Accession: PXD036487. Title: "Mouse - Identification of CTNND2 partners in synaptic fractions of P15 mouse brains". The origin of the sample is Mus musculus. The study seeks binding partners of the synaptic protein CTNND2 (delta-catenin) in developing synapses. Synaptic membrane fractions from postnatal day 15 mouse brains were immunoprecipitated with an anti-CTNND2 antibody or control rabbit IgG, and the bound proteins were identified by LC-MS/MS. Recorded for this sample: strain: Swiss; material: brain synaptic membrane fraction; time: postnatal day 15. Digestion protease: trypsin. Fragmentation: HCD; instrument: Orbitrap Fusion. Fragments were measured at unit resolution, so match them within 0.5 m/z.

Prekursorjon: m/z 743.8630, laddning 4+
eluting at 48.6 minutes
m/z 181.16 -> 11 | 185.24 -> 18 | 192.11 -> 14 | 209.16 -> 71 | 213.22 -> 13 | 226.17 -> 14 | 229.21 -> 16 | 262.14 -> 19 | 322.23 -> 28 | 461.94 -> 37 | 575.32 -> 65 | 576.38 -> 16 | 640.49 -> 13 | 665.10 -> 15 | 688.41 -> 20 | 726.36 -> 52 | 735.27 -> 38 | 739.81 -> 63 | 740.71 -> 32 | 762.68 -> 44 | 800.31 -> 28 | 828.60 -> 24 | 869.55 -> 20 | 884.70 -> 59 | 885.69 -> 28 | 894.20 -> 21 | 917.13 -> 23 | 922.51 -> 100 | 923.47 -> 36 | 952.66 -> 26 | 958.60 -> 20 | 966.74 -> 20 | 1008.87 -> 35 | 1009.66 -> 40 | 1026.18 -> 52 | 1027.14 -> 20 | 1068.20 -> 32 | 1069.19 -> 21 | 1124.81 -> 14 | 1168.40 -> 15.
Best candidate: AHLDNSSLGMSQPRPSPGAFPHLPSESR [fairly confident, 90%]
Mods: none
Calculated mass: 2971.4359 Da
Error: -4.4 ppm
Matched intensity: 58%
Bonds covered: 11 of 27
Organism: Mus musculus
Observed mass: 2971.423 Da
Fragment assignments:
m/z 181.16 -> 11 "a(2)" | 185.24 -> 18 "?" | 192.11 -> 14 "b(2)-NH3" | 209.16 -> 71 "b(2)" | 213.22 -> 13 "?" | 226.17 -> 14 "?" | 229.21 -> 16 "?" | 262.14 -> 19 "y(2)" | 322.23 -> 28 "b(3)" | 461.94 -> 37 "y(8)(2+)" | 575.32 -> 65 "y(5)" | 576.38 -> 16 "y(5) 13C" | 640.49 -> 13 "?" | 665.10 -> 15 "?" | 688.41 -> 20 "y(6)" | 726.36 -> 52 "?" | 735.27 -> 38 "?" | 739.81 -> 63 "?" | 740.71 -> 32 "?" | 762.68 -> 44 "b(22)(3+)" | 800.31 -> 28 "b(23)(3+)" | 828.60 -> 24 "?" | 869.55 -> 20 "?" | 884.70 -> 59 "y(25)(3+)" | 885.69 -> 28 "?" | 894.20 -> 21 "?" | 917.13 -> 23 "b(18)(2+)" | 922.51 -> 100 "y(8)" | 923.47 -> 36 "y(8) 13C" | 952.66 -> 26 "b(19)(2+)" | 958.60 -> 20 "?" | 966.74 -> 20 "?" | 1008.87 -> 35 "?" | 1009.66 -> 40 "?" | 1026.18 -> 52 "b(20)(2+)" | 1027.14 -> 20 "?" | 1068.20 -> 32 "y(20)(2+)" | 1069.19 -> 21 "?" | 1124.81 -> 14 "y(21)(2+)" | 1168.40 -> 15 "y(22)(2+)".